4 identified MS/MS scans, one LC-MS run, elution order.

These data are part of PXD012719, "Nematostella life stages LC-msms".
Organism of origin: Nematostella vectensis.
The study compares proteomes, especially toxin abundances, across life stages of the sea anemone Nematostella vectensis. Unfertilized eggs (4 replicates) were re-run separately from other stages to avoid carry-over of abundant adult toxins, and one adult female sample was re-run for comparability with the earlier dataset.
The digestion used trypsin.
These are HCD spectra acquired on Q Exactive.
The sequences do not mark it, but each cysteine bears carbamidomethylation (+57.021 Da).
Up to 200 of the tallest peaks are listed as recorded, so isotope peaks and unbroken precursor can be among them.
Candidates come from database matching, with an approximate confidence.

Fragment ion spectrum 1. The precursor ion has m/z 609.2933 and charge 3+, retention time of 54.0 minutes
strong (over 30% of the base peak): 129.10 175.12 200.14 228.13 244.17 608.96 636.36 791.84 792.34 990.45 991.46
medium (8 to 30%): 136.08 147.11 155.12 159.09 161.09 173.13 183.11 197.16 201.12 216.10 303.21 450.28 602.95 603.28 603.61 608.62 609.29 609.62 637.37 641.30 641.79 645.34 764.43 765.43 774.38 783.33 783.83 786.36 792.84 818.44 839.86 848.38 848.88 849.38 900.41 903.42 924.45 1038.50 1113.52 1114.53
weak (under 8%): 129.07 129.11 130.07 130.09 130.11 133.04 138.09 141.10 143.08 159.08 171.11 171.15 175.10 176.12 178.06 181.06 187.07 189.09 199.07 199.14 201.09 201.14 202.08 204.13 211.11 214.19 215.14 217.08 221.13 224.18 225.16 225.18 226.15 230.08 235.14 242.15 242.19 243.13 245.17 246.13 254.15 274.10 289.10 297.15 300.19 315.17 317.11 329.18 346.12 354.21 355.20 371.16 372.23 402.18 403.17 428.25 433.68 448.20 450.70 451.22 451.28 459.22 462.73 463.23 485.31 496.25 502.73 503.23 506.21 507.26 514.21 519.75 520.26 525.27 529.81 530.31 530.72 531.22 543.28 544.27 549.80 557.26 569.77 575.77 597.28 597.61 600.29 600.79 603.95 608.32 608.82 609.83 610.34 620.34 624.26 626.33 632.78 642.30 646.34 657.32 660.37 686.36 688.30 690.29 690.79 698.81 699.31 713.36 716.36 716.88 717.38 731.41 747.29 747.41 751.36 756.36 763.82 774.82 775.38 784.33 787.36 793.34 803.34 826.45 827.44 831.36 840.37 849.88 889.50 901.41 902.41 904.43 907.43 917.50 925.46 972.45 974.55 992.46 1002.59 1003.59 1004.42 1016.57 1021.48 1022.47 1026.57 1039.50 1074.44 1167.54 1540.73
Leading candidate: KLGEDNENCQWFKR at M+2
ID confidence: 0.99
Lower-ranked matches: none in contention
Explained intensity: 44%
Residues whose order the peaks leave open: G3-E4
Fragment matches: [(129.11, "imm(R)"), (133.04, "imm(C(cam))"), (141.10, "b3-H2O^2"), (159.09, "imm(W)"), (175.12, "y1"), (176.12, "y1 isotope"), (214.19, "a2"), (224.18, "b2-H2O"), (225.16, "b2-NH3"), (225.18, "b2-H2O isotope"), (242.19, "b2"), (303.21, "y2"), (428.25, "b4"), (450.28, "y3"), (450.70, "b8^2"), (451.28, "y3 isotope"), (462.73, "y6^2"), (463.23, "y6^2 isotope"), (519.75, "y7^2"), (520.26, "y7^2 isotope"), (525.27, "b5-H2O"), (530.72, "b9^2"), (531.22, "b9^2 isotope"), (543.28, "b5"), (602.95, "precursor-NH3^3"), (603.28, "precursor-NH3^3 isotope"), (603.61, "precursor-NH3^3 2nd isotope"), (603.95, "precursor-NH3^3 3rd isotope"), (608.62, "precursor^3"), (608.96, "precursor^3 isotope"), (609.29, "precursor^3 2nd isotope"), (609.62, "precursor^3 3rd isotope"), (632.78, "y9-NH3^2"), (636.36, "y4"), (637.37, "y4 isotope"), (641.30, "y9^2"), (657.32, "b6"), (690.29, "y10-NH3^2"), (690.79, "y10-NH3^2 isotope"), (698.81, "y10^2"), (699.31, "y10^2 isotope"), (764.43, "y5"), (765.43, "y5 isotope"), (783.33, "y12-NH3^2"), (783.83, "y12-NH3^2 isotope"), (786.36, "b7"), (787.36, "b7 isotope"), (791.84, "y12^2"), (792.34, "y12^2 isotope"), (792.84, "y12^2 2nd isotope"), (793.34, "y12^2 3rd isotope"), (839.86, "y13-NH3^2"), (848.38, "y13^2"), (848.88, "y13^2 isotope"), (849.38, "y13^2 2nd isotope"), (849.88, "y13^2 3rd isotope"), (900.41, "b8"), (901.41, "b8 isotope"), (902.41, "b8 2nd isotope"), (907.43, "y6-NH3"), (924.45, "y6"), (925.46, "y6 isotope"), (1021.48, "y7-NH3"), (1038.50, "y7"), (1039.50, "y7 isotope"), (1167.54, "y8")]

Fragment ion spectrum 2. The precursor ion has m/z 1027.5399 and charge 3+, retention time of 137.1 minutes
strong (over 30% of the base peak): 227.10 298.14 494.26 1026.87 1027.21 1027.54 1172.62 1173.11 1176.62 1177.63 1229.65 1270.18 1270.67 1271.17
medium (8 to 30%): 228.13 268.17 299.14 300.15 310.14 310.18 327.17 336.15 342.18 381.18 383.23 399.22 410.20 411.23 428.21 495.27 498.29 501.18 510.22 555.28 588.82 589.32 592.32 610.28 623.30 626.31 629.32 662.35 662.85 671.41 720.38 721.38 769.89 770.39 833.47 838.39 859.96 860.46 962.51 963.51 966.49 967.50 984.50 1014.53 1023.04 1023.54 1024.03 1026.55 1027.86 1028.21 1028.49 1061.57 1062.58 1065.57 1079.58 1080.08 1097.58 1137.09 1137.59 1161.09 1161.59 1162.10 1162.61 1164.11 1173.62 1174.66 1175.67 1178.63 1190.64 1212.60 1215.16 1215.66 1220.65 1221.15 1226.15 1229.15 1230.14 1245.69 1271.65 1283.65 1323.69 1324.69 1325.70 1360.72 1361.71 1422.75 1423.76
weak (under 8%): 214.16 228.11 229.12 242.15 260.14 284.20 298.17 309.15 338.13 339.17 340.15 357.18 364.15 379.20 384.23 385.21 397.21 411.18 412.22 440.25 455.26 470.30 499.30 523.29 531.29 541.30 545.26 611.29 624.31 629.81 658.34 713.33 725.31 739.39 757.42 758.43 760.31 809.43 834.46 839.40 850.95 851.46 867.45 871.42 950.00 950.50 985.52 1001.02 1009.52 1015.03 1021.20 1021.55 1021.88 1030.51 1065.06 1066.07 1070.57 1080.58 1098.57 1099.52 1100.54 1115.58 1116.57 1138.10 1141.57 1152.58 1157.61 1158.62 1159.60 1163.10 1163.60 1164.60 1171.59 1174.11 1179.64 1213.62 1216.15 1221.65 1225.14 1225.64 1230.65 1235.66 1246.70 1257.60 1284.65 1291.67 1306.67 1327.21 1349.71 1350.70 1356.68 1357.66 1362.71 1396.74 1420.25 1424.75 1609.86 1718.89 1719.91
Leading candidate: GILDVMKPCQDVLSVVFPIKLDNGEYK at M+3
ID confidence: 0.95
Lower-ranked matches: none in contention
Explained intensity: 24%
Residues whose order the peaks leave open: G1-L3, P8-C9, Q10-D11, L13-V15, G24-E25, Y26-K27
Fragment matches: [(284.20, "b3"), (310.18, "y2"), (399.22, "b4"), (411.18, "y7-NH3^2"), (470.30, "a5"), (498.29, "b5"), (499.30, "b5 isotope"), (501.18, "internal-PCQD"), (531.29, "y9-H2O^2"), (588.82, "y10^2"), (589.32, "y10^2 isotope"), (610.28, "y5"), (611.29, "y5 isotope"), (629.32, "b6"), (662.35, "y11^2"), (662.85, "y11^2 isotope"), (713.33, "internal-PCQDVL"), (725.31, "y6"), (757.42, "b7"), (758.43, "b7 isotope"), (769.89, "b14-H2O^2"), (770.39, "b14-NH3^2"), (838.39, "y7"), (839.40, "y7 isotope"), (966.49, "y8"), (967.50, "y8 isotope"), (1014.53, "b9"), (1061.57, "y9-H2O"), (1062.58, "y9-H2O isotope"), (1079.58, "y9"), (1080.58, "y9 isotope"), (1152.58, "y20-NH3^2"), (1158.62, "y10-H2O"), (1159.60, "y10-NH3"), (1161.09, "y20^2"), (1161.59, "y20^2 isotope"), (1162.10, "y20^2 2nd isotope"), (1162.61, "y20^2 3rd isotope"), (1176.62, "y10"), (1177.63, "y10 isotope"), (1178.63, "y10 2nd isotope"), (1225.14, "y21^2"), (1225.64, "y21^2 isotope"), (1226.15, "b22-NH3^2"), (1257.60, "b11"), (1291.67, "b23^2"), (1306.67, "y11-NH3"), (1323.69, "y11"), (1324.69, "y11 isotope"), (1325.70, "y11 2nd isotope"), (1356.68, "b12"), (1422.75, "y12"), (1423.76, "y12 isotope")]

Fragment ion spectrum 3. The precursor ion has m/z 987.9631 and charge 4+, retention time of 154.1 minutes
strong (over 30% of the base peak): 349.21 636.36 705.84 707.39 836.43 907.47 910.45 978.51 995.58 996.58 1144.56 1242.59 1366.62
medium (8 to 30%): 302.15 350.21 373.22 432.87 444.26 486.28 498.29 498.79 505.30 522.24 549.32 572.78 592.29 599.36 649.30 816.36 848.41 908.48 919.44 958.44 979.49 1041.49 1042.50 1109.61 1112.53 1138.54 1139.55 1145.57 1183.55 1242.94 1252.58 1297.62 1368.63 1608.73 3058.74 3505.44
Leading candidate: GHVTWDTLMAANLGYMVALMYNQNNCAAEASTVTTK at M+2
ID confidence: 0.90
Lower-ranked matches: none in contention
Explained intensity: 53%
Residues whose order the peaks leave open: G1-L8, G14-Y21, N22-Q23, T32-V33, T34-K36
Fragment matches: [(302.15, "internal-MVA"), (349.21, "y3"), (350.21, "y3 isotope"), (522.24, "internal-LMYN"), (549.32, "y5"), (636.36, "y6"), (649.30, "b12^2"), (705.84, "b13^2"), (707.39, "y7"), (836.43, "y8"), (907.47, "y9"), (908.48, "y9 isotope"), (910.45, "b8"), (978.51, "y10"), (1041.49, "b9"), (1042.50, "b9 isotope"), (1112.53, "b10"), (1138.54, "y11"), (1183.55, "b11"), (1252.58, "y12"), (1297.62, "b12"), (1366.62, "y13"), (1608.73, "y15")]

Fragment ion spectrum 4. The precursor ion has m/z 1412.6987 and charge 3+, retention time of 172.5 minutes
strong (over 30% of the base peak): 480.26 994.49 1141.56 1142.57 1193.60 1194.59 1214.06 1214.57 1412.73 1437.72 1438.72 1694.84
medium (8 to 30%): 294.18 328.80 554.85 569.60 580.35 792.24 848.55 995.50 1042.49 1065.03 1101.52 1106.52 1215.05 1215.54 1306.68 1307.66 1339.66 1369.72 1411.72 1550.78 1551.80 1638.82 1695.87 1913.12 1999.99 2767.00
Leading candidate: DSVYAQLHQVPTPDMSVEMLNALGSIMLAQGQESIWFK at M+2
ID confidence: 0.90
Lower-ranked matches: none in contention
Explained intensity: 60%
Residues whose order the peaks leave open: D1-Q9, P11-T12, P13-A22, G24-S25, A29-Q30, G31-I35, F37-K38
Fragment matches: [(294.18, "y2"), (480.26, "y3"), (994.49, "y8"), (995.50, "y8 isotope"), (1042.49, "b9"), (1141.56, "b10"), (1142.57, "b10 isotope"), (1193.60, "y10"), (1214.06, "b22^2"), (1214.57, "b22^2 isotope"), (1306.68, "y11"), (1339.66, "b12"), (1437.72, "y12"), (1438.72, "y12 isotope"), (1550.78, "y13"), (1694.84, "y15")]